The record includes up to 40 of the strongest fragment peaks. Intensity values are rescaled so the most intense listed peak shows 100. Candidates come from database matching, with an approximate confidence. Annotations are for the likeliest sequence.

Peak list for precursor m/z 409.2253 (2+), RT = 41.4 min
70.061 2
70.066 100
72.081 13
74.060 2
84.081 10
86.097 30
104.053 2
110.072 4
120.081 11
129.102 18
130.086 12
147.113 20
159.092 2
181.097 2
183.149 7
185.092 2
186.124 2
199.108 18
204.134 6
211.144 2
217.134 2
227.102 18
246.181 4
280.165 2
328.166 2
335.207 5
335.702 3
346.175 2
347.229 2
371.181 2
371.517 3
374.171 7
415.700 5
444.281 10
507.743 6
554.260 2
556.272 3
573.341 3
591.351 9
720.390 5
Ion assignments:
147.11: y1+
246.18: y2+
347.23: y3+
444.28: y4+
591.35: y5+
720.39: y6+
227.10: b2+
374.17: b3+
129.10: y1-H2O+
130.09: y1-NH3+
573.34: y5-H2O+
554.26: b5-H2O+
199.11: a2+
346.18: a3+
70.07: imm P
72.08: imm V
74.06: imm T
84.08: imm K-NH3
120.08: imm F
Proposed peptide: PEFPTVK
Conf.: 99%
Lower-ranked matches: none
Calculated monoisotopic mass: 816.4382 Da
Matched intensity: 74%
Cleavages seen: 6 of 6
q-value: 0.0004
Measured neutral mass: 816.436 Da

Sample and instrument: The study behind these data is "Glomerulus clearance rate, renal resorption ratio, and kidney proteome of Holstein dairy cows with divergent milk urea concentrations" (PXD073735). The sample analysed here came from Bos taurus. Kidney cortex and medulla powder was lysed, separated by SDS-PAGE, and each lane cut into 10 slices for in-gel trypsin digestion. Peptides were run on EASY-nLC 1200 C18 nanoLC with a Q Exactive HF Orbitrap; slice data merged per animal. Conditions of this sample: strain: German Holstein; material: kidney cortex and medulla; medium: total mixed ration, 15% crude protein. The digesting enzyme was trypsin. Spectra from Q Exactive HF.